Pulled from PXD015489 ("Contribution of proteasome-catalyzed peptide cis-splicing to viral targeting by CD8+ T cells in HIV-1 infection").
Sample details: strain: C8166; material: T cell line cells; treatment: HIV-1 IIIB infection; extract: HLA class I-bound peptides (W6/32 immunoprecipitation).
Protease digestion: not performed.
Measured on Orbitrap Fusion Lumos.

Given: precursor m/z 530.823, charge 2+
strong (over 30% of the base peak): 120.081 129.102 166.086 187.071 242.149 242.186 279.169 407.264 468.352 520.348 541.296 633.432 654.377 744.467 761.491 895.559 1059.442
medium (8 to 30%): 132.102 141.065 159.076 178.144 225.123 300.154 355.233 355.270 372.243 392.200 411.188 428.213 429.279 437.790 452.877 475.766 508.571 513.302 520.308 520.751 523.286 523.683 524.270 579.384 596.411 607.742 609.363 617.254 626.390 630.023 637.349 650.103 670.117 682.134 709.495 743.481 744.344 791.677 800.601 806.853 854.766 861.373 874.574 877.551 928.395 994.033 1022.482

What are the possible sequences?
1) GELQLIKIF	very high

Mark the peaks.
120.081 is Imm-F, 159.076 is a2, 166.086 is y1, 187.071 is b2, 242.149 is int LQ, 242.186 is int IK, 279.169 is y2, 300.154 is b3, 355.233 is int LQL, 355.270 is int LIK, 407.264 is y3, 411.188 is b4-17, 428.213 is b4, 429.279 is y7-17(2+), 437.790 is y7(2+), 468.352 is int LIKI, 513.302 is a5, 520.348 is y4, 523.286 is b5-18, 524.270 is b5-17, 541.296 is b5, 626.390 is a6, 633.432 is y5, 637.349 is b6-17, 654.377 is b6, 744.467 is y6-17, 761.491 is y6, 874.574 is y7, 877.551 is b8-18, 895.559 is b8